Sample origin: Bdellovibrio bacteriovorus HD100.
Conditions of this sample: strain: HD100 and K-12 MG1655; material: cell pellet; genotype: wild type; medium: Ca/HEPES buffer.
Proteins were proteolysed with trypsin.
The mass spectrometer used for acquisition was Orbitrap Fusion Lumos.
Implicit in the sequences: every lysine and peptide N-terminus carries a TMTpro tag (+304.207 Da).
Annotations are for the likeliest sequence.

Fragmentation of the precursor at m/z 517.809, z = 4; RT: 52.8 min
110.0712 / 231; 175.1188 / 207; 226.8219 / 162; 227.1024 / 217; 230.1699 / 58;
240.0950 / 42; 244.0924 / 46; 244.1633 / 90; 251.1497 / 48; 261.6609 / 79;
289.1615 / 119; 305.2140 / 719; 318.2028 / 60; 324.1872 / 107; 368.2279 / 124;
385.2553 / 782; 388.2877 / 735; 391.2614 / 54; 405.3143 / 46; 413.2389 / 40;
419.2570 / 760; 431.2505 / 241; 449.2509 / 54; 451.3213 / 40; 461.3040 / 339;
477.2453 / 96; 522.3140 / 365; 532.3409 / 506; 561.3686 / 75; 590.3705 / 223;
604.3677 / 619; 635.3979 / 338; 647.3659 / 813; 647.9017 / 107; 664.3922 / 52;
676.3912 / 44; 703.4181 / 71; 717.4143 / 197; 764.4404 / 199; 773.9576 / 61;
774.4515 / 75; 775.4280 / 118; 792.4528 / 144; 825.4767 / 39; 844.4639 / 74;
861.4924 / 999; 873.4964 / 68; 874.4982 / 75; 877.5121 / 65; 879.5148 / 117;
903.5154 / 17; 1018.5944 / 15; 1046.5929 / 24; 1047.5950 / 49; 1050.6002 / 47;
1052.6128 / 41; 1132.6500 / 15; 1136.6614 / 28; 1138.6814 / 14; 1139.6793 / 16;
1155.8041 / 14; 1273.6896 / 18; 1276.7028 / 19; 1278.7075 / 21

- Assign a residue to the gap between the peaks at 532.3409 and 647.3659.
  The gap equals 115.0250 and corresponds to aspartate (D), which has a residue mass of 115.0269.

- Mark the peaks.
  y1 +R: 175.1188
y3 +PL: 385.2553
y4 +H: 522.3140
y4²⁺: 261.6609
y5 +I: 635.3979
y5²⁺: 318.2028
y6 +E: 764.4404
y7 +P: 861.4924
y7²⁺: 431.2505
b1 +N: 419.2570
b2 +L: 532.3409
b3 +D: 647.3659
b4 +Q: 775.4280
b5²⁺ +K: 604.3677
b7²⁺ +PE: 717.4143
b8²⁺ +I: 773.9576
y3-NH3: 368.2279
y7-NH3: 844.4639
a1: 391.2614
int(PE): 227.1024
int(DQ): 244.0924
int(IH): 251.1497
int(PEIH): 477.2453
int(QK): 561.3686
int(DQK): 676.3912
imm. H: 110.0712
whole tag: 305.2140

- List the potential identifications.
  NLDQKPEIHPLR
Estimated probability: 0.99
Other possibilities: none found

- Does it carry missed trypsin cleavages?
  Missed cleavages: none.